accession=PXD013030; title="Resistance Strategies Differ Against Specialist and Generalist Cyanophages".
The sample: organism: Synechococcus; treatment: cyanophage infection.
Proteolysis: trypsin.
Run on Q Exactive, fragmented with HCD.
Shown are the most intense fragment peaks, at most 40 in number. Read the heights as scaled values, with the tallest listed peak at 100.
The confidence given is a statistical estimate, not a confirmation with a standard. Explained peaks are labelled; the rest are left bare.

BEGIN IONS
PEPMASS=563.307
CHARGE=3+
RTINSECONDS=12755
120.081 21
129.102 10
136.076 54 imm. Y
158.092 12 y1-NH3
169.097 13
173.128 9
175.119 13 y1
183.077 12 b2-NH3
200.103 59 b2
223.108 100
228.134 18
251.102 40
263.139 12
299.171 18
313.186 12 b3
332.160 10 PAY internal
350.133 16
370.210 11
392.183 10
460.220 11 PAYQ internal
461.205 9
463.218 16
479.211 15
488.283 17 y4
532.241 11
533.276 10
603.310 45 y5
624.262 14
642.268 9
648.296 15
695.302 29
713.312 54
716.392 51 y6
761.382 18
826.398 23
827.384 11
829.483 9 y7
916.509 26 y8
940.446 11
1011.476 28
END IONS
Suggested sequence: AQIPAYQSLIDEALR
Match probability: 99%
Also possible: -
Theoretical neutral mass: 1686.8941 Da | Cleavages seen: 8 of 14 | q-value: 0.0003 | Precursor neutral mass: 1686.899 Da | Specificity: one end was not made by the enzyme